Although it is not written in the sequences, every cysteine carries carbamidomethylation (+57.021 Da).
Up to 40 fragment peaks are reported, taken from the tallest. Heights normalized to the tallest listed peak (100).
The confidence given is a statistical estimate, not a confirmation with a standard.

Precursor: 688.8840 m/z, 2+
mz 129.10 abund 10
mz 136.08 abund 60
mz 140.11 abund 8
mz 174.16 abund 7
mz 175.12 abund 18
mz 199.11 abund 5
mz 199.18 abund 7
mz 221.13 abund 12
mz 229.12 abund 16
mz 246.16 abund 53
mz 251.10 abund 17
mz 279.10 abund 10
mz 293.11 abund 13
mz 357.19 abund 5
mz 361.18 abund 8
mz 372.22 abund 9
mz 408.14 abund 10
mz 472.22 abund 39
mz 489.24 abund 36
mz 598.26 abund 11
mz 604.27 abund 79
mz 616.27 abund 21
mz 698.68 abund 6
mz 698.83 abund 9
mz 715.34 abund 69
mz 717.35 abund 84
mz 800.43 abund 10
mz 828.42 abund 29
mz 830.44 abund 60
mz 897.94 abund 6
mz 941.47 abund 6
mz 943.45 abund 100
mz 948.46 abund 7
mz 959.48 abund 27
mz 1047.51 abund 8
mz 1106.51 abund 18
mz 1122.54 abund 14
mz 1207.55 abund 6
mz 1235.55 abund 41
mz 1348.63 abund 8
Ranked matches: no confident match
Precursor neutral mass: 1375.753 Da

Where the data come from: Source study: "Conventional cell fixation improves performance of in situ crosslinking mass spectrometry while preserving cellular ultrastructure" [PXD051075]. Species in the dataset: Escherichia coli and Homo sapiens. The sample: strain: A549; material: cells; treatment: 4% formaldehyde fixation; dose: 1 mM labeling reagent; time: 30 min labeling; medium: Ham's F-12K with 10% FBS. Cleaved with trypsin. Spectra were recorded on Orbitrap Eclipse using HCD fragmentation.